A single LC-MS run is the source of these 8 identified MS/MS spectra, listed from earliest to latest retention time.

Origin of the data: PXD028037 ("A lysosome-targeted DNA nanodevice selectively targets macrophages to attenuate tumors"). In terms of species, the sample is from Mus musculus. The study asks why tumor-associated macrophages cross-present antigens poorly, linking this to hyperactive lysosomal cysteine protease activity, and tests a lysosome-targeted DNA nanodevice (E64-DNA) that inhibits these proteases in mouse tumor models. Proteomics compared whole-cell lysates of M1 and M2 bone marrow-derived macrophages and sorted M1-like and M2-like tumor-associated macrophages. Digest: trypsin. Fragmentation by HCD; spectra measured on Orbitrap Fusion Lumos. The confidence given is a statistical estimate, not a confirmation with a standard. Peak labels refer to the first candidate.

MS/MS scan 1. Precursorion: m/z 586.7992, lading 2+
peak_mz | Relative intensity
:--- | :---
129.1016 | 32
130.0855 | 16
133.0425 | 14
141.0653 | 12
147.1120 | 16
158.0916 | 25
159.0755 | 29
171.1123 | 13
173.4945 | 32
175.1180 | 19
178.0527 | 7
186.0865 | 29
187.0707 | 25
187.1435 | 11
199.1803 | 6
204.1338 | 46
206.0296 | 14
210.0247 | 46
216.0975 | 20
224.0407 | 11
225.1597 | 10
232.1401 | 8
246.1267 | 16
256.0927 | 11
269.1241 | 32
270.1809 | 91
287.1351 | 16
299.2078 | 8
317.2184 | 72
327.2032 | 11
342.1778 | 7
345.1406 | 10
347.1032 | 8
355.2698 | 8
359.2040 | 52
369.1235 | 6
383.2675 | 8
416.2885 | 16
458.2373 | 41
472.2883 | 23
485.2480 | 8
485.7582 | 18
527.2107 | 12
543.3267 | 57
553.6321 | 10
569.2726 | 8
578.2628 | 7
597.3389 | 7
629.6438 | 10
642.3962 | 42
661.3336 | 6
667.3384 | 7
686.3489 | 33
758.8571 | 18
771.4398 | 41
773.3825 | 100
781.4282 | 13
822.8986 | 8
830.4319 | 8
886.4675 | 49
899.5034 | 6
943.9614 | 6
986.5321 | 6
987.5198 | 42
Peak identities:
175.1180,y1 +R
359.2040,y3 +PS
472.2883,y4 +L
543.3267,y5 +A
642.3962,y6 +V
771.4398,y7 +E
899.5034,y8 +Q
986.5321,y9 +S
187.0707,b2 +GE
158.0916,y1-NH3
342.1778,y3-NH3
485.2480,y9-NH3++
256.0927,b3-H2O
159.0755,a2
345.1406,ESQ internal
Sequences that fit:
#1 GESQEVALPSR [near certain]
Elemental formula: C48H81N15O19
Calculated monoisotopic mass: 1171.5833 Da
Stretches of unproven order: G1-E2, P9-S10

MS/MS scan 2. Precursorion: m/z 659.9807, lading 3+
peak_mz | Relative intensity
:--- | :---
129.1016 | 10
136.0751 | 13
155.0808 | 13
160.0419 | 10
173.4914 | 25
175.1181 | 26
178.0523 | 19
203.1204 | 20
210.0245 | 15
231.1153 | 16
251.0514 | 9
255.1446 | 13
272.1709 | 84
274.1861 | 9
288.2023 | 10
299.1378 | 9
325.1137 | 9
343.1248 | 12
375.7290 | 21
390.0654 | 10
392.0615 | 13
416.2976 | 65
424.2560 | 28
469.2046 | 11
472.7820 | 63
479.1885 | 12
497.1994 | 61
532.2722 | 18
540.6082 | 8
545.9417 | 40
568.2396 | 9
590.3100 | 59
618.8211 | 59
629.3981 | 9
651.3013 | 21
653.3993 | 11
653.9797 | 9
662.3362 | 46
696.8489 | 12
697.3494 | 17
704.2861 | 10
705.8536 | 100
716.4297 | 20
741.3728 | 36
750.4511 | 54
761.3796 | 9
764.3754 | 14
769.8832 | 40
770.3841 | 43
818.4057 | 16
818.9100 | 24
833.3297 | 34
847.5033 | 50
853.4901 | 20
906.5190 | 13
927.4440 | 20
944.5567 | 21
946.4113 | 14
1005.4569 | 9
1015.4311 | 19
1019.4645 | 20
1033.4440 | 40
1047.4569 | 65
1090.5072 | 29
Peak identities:
175.1181,y1 +R
274.1861,y2 +V
629.3981,y5 +ELI
716.4297,y6 +S
853.4901,y7 +H
590.3100,y11++
618.8211,y12++ +G
662.3362,y13++ +S
705.8536,y14++ +S
741.3728,y15++ +A
769.8832,y16++ +G
818.4057,y17++ +P
343.1248,b4
497.1994,b6 +PG
568.2396,b7 +A
696.8489,y14-H2O++
325.1137,b4-H2O
479.1885,b6-H2O
469.2046,a6
653.9797,prec-H2O+++
299.1378,SGPG internal
697.3494,y14-H2O++ 13C
770.3841,y16++ 13C
818.9100,y17++ 13C
Sequences that fit:
#1 [Gln->pyro-Glu]-QSSGPGASSGPGGDHSELIVR [near certain]
Elemental formula: C81H128N26O32
Calculated monoisotopic mass: 1976.9188 Da
Stretches of unproven order: Q1-G4, P11-D14, E17-I19

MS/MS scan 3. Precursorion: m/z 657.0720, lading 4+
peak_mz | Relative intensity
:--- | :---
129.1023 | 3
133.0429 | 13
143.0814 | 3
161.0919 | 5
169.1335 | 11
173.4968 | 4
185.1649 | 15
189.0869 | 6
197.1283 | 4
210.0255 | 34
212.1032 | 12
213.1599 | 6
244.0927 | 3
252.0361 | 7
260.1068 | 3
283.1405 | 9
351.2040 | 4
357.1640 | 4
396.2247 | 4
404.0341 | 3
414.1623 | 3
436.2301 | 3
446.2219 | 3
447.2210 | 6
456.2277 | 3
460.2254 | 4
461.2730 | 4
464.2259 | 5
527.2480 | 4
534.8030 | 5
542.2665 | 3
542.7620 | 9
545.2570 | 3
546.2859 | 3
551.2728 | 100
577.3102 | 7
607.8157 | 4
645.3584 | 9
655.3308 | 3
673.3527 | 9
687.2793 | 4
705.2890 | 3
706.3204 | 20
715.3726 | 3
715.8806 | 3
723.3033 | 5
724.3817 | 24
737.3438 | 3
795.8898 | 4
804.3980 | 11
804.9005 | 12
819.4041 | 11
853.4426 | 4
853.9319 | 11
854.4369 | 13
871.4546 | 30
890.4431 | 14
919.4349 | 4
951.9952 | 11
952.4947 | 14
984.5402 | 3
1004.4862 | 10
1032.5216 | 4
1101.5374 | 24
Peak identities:
461.2730,y4
673.3527,y6 +PD
871.4546,y8 +PT
436.2301,y8++
984.5402,y9 +I
724.3817,y14++
804.3980,y15++ +C[Carbamidomethyl]
853.9319,y16++ +V
951.9952,y18++ +PV
189.0869,b2 +ST
723.3033,b7
129.1023,y1-H2O
853.4426,y8-H2O
715.3726,y14-H2O++
795.8898,y15-NH3++
545.2570,b6-H2O
705.2890,b7-H2O
161.0919,a2
456.2277,C[Carbamidomethyl]PVV internal
464.2259,PTAGH internal
527.2480,PDKEG internal
577.3102,PTAGHI internal
133.0429,immonium C(cam)
715.8806,y14-H2O++ 13C
804.9005,y15++ 13C
854.4369,y16++ 13C
952.4947,y18++ 13C
Sequences that fit:
#1 STSSSLC[Carbamidomethyl]PVVC[Carbamidomethyl]PTAGHIPTPDKEGK [very likely]
Elemental formula: C110H181N31O39S2
Calculated monoisotopic mass: 2624.2574 Da
Stretches of unproven order: S1-T2, S3-C7, P8-V9, P12-H16, P18-T19, P20-D21, K22-K25

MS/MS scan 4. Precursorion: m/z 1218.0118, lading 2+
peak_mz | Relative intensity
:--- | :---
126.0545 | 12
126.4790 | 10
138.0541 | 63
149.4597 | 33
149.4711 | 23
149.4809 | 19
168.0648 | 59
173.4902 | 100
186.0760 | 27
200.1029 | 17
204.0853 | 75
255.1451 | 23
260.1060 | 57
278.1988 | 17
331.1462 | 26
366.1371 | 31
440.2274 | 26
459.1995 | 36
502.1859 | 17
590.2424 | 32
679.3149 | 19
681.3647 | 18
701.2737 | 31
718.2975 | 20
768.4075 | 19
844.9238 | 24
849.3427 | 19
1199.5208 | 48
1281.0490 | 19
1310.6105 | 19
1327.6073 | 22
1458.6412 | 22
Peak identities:
255.1451,y2 +HV
440.2274,y4 +GQ
681.3647,y7 +GAL
768.4075,y8 +S
1199.5208,y13
1327.6073,y14 +Q
1458.6412,y15 +M
260.1060,b2 +MQ
331.1462,b3 +A
459.1995,b4 +Q
590.2424,b5 +M
718.2975,b6 +Q
849.3427,b7 +M
701.2737,b6-NH3
200.1029,QA internal
Sequences that fit:
#1 MQAQMQMQMQGGDSDSGALGQHV [near certain]
Elemental formula: C95H155N31O36S4
Calculated monoisotopic mass: 2434.0134 Da
Stretches of unproven order: M1-Q2, G11-D15, G17-L19, G20-Q21, H22-V23

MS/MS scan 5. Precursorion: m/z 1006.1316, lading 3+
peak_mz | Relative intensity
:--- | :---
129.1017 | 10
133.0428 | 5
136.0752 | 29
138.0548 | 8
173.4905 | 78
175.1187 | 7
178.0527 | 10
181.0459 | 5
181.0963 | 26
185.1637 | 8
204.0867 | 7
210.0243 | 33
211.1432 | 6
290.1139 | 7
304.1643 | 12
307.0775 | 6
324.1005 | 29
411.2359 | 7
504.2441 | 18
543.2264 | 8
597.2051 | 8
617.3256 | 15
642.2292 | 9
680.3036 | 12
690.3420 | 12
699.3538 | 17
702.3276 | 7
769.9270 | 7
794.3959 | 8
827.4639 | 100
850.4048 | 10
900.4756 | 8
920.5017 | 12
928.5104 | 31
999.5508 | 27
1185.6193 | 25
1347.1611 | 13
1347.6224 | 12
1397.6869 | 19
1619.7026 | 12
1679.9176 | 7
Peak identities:
175.1187,y1 +R
304.1643,y2 +E
504.2441,y4 +AE
617.3256,y5 +I
827.4639,y7 +PL
928.5104,y8 +T
999.5508,y9 +A
1185.6193,y11 +GE
1397.6869,y13 +PD
699.3538,y13++
1347.1611,y25++
324.1005,b2 +YC[Carbamidomethyl]
642.2292,b5 +GNF
1619.7026,b14
690.3420,y13-H2O++
211.1432,PL internal
133.0428,immonium C(cam)
136.0752,immonium Y
Sequences that fit:
#1 YC[Carbamidomethyl]GNFQAVHLQGEDPDGEATPLIAEER [very likely]
Elemental formula: C129H194N36O46S
Calculated monoisotopic mass: 3015.3669 Da
Stretches of unproven order: Y1-C2, G3-F5, Q6-D14, P15-D16, G17-E18, P21-L22, A24-E25

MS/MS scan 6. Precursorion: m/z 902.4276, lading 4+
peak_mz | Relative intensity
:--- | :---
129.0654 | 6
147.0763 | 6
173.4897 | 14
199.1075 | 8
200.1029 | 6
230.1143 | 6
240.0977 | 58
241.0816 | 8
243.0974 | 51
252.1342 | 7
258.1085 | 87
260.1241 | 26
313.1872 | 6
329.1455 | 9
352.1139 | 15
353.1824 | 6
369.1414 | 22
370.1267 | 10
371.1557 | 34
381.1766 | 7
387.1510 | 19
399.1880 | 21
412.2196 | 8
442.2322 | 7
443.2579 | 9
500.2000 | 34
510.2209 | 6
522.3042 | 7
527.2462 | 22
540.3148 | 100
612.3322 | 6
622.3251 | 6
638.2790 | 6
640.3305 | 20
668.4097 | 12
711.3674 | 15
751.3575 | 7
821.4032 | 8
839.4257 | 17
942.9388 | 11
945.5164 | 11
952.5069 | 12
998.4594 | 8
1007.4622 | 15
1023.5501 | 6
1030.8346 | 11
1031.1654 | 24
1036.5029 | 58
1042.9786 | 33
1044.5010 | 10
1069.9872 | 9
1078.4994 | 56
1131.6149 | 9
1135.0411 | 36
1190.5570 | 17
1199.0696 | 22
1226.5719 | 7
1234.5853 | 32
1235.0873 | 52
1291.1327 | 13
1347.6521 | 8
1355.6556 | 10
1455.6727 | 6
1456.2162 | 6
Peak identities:
443.2579,y4
540.3148,y5 +P
668.4097,y6 +K
945.5164,y8 +NY
1131.6149,y10 +SV
821.4032,y14++
942.9388,y16++ +NE
1007.4622,y17++ +E
1042.9786,y18++ +A
1078.4994,y19++ +A
1135.0411,y20++ +I
1199.0696,y21++ +Q
1234.5853,y22++ +A
1291.1327,y23++ +L
1036.5029,y28+++
243.0974,b2 +[Acetyl]-AE
371.1557,b3 +Q
500.2000,b4 +E
998.4594,y17-H2O++
1069.9872,y19-NH3++
1190.5570,y21-NH3++
199.1075,PT internal
200.1029,AQ internal
230.1143,EQ-CO internal
240.0977,EQ-H2O internal
258.1085,EQ internal
313.1872,QLA internal
329.1455,AEQ internal
369.1414,EQE-H2O internal
387.1510,EQE internal
399.1880,EPTA internal
442.2322,AEQL internal
527.2462,PTAEQ internal
640.3305,PTAEQL internal
1235.0873,y22++ 13C
Sequences that fit:
#1 [Acetyl]-AEQEPTAEQLAQIAAENEEDEHSVNYKPPAQK [near certain]
Elemental formula: C153H236N42O59
Calculated monoisotopic mass: 3605.6758 Da
Stretches of unproven order: A1-E2, P5-Q9, N17-E18, E19-H22, S23-V24, N25-Y26, P29-K32

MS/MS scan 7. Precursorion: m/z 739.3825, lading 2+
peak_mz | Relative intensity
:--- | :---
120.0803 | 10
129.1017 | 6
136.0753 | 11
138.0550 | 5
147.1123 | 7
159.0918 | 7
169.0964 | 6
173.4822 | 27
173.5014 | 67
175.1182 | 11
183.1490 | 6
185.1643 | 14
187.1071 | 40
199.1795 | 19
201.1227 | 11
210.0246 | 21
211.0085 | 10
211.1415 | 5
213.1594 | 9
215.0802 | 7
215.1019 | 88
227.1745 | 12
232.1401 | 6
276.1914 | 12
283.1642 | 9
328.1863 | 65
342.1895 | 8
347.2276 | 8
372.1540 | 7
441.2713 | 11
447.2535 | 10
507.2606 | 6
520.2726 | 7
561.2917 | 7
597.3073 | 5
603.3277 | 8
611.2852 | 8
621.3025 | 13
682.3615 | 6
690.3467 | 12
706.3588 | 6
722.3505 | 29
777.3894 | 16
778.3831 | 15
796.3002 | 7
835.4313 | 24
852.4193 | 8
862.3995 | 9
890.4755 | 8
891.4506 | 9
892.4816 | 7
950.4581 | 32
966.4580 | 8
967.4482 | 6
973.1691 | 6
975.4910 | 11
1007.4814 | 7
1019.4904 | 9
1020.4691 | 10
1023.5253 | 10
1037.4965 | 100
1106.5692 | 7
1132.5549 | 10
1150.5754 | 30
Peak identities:
147.1123,y1 +K
347.2276,y3 +TV
507.2606,y4 +C[Carbamidomethyl]
621.3025,y5 +N
722.3505,y6 +T
835.4313,y7 +L
950.4581,y8 +D
1037.4965,y9 +S
1150.5754,y10 +L
215.1019,b2 +DV
328.1863,b3 +L
441.2713,b4 +L
129.1017,y1-H2O
1019.4904,y9-H2O
1020.4691,y9-NH3
1132.5549,y10-H2O
187.1071,a2
185.1643,VL-CO internal
199.1795,LL-CO internal
201.1227,LS internal
213.1594,VL internal
227.1745,LL internal
Sequences that fit:
#1 DVLLSDLTNC[Carbamidomethyl]TVK [near certain]
Elemental formula: C62H108N16O23S
Calculated monoisotopic mass: 1476.7494 Da
Stretches of unproven order: D1-V2, T11-V12

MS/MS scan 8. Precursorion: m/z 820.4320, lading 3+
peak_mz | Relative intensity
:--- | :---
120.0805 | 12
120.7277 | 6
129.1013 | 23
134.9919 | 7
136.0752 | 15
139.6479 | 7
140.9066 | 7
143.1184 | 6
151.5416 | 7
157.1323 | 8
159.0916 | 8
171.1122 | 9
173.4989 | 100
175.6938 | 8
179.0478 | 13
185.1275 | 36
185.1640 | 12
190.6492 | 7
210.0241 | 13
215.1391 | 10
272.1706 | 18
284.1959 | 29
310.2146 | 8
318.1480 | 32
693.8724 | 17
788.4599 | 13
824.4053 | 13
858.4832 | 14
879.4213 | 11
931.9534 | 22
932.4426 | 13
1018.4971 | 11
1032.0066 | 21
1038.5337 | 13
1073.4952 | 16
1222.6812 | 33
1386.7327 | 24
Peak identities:
1386.7327,y11
693.8724,y11++
931.9534,y15++
1032.0066,y17++ +SL
185.1275,b2 +IA
284.1959,b3 +V
129.1013,y1-H2O
879.4213,y14-H2O++
157.1323,a2
Sequences that fit:
#1 IAVLSLSEMEPQELELELC[Carbamidomethyl]KK [very likely]
Elemental formula: C107H183N25O36S2
Calculated monoisotopic mass: 2458.2699 Da
Stretches of unproven order: I1-A2, S5-L6, S7-E10, P11-K21